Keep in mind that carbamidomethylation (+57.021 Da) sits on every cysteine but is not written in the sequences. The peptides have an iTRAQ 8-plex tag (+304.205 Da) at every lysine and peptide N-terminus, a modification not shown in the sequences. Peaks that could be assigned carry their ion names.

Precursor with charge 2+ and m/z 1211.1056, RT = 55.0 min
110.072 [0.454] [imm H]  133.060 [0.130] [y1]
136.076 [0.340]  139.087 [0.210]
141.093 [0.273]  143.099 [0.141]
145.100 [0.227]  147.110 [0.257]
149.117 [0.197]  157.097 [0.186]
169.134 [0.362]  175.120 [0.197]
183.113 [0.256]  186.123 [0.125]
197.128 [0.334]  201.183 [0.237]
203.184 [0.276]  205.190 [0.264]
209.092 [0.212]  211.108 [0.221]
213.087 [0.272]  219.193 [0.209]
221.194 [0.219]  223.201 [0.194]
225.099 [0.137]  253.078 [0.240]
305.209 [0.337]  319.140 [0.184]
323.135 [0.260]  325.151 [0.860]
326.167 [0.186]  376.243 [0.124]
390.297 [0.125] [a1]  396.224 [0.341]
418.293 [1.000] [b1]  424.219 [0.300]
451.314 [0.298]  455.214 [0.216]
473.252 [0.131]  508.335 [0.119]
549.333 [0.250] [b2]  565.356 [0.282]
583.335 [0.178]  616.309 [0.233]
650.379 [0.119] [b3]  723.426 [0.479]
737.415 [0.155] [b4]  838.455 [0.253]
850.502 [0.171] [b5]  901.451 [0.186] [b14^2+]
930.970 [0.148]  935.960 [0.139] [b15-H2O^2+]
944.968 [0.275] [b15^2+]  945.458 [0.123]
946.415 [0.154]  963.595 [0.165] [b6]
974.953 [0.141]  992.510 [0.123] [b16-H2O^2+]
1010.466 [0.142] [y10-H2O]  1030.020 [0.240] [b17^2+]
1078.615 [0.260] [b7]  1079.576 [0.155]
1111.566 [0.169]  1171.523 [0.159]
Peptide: IMTSLIDGEEGVDHSIGVMN
Match confidence: 99%
Lower-ranked matches: none
Molecular formula: C95[13C]7H169N26[15N]O36S2; Monoisotopic mass: 2420.1870 Da; Error: +4.0 ppm; Intensity explained: 26%; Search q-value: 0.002; Measured neutral mass: 2420.197 Da; Termini: one end was not made by the enzyme

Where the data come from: This one is from Penaeus vannamei. Sample details: material: hepatopancreas; treatment: white spot syndrome virus infection; time: 12 h post infection. Enzymatic digestion was performed using trypsin. Acquired on Q Exactive HF.